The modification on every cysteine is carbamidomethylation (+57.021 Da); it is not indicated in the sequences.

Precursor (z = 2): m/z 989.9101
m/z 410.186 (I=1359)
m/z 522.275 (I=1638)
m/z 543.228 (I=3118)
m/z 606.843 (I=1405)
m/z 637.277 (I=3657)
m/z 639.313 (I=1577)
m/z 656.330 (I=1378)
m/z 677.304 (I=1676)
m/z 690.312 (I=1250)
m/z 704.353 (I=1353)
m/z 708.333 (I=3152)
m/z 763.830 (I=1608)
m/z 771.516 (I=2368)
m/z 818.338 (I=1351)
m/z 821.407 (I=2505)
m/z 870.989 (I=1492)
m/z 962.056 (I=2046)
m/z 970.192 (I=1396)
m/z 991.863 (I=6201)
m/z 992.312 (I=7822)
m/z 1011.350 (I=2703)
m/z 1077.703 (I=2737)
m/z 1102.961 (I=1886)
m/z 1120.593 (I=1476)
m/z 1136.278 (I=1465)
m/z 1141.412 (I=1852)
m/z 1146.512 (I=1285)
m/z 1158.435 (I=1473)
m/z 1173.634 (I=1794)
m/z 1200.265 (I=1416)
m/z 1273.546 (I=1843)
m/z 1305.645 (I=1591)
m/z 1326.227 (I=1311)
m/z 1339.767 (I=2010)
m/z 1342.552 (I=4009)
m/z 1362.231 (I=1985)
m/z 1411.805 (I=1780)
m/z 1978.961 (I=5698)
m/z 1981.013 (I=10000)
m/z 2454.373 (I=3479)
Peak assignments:
- 637.277: y_5
- 708.333: y_6 +A
- 821.407: y_7 +L
- 1011.350: b_9
- 1158.435: b_10 +F
- 1342.552: b_12 +LA
- 690.312: y_6-H2O
- 1141.412: b_10-NH3
Interpretation: DTTCSSCQAFLANLDEF, 85%
Molecular formula: C82H123N21O32S2
Intensity explained: 21%
Cleavages seen: 4 of 16
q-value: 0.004
Taxon: Homo sapiens
Observed mass: 1977.806 Da
Order not fixed by the main ion series: D1-A9, N13-F17

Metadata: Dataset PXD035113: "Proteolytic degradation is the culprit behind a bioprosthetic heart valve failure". The material is from Homo sapiens. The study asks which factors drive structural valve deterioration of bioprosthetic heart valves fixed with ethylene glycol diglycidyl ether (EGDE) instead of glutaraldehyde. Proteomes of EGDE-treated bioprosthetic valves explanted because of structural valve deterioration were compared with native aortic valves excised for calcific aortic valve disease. Leaflet tissue homogenised in T-PER with protease inhibitors, acetone precipitation, urea, DTT/iodoacetamide, trypsin digestion, C18 ZipTip desalting; nanoUHPLC C18 (Bruker Fifteen column), timsTOF Pro DDA-PASEF, positive mode. Protein digestion was performed with trypsin.